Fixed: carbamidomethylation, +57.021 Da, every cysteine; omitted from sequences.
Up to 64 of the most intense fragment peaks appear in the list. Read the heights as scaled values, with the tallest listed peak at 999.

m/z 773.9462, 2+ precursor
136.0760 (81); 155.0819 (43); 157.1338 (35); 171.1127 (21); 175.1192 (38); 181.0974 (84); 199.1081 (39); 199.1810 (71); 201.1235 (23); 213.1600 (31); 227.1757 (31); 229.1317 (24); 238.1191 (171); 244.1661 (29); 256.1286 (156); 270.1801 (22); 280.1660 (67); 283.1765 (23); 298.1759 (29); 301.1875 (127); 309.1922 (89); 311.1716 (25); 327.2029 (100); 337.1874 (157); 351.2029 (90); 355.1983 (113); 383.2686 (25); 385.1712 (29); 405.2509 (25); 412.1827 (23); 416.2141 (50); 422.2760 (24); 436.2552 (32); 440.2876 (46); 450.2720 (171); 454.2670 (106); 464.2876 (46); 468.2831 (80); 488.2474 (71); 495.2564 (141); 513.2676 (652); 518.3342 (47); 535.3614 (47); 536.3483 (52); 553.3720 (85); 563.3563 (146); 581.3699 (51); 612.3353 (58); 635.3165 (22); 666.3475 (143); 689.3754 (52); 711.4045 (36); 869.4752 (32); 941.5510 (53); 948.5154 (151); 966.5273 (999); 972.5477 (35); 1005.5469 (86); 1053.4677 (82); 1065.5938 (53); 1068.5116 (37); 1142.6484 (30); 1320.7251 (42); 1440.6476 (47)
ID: LLGPTVPGTVVPN[Deamidated]GPK (99%)
PTMs: deamidation on N13 | Calculated mass: 1545.8766 Da | Matched intensity: 63% | Source protein: 2-methylcitrate dehydratase (SMACR_01359, A0A8S8ZW27) | Position in protein: 129-144 | Precursor neutral mass: 1545.878 Da | Residues whose order the peaks leave open: G3-T5, G8-T9, P15-K16
Annotation:
int. GP: 155.0819
int. LG: 171.1127
int. PT-H2O: 181.0974
int. PT: 199.1081
a2: 199.1810
int. TV: 201.1235
b2: 227.1757
int. GPT-H2O: 238.1191
y2: 244.1661
int. GPT: 256.1286
int. PTV-H2O: 280.1660
y3-H2O: 283.1765
int. PTV: 298.1759
y3: 301.1875
int. GPTV: 355.1983
y4: 416.2141
int. PGTVV: 454.2670
b5-H2O: 464.2876
y5: 513.2676
a6: 553.3720
b6-H2O: 563.3563
b6: 581.3699
y6: 612.3353
y7: 711.4045
y9: 869.4752
y10-H2O: 948.5154
y10: 966.5273
y11: 1065.5938
y14: 1320.7251

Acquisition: The sample under study is from Sordaria macrospora. The sample: material: mycelium; medium: Sordaria Westergaard's medium with 50 nM biotin and 40 mg/L arginine; time: 4 days growth; treatment: biotin boost 10 µM, 30 min; extract: biotin affinity purification (Strep-Tactin). Proteins were subjected to digestion with trypsin. The mass spectrometer used for acquisition was Q Exactive HF. Fragment m/z values are singly charged equivalents where a charge could be assigned, and as recorded otherwise.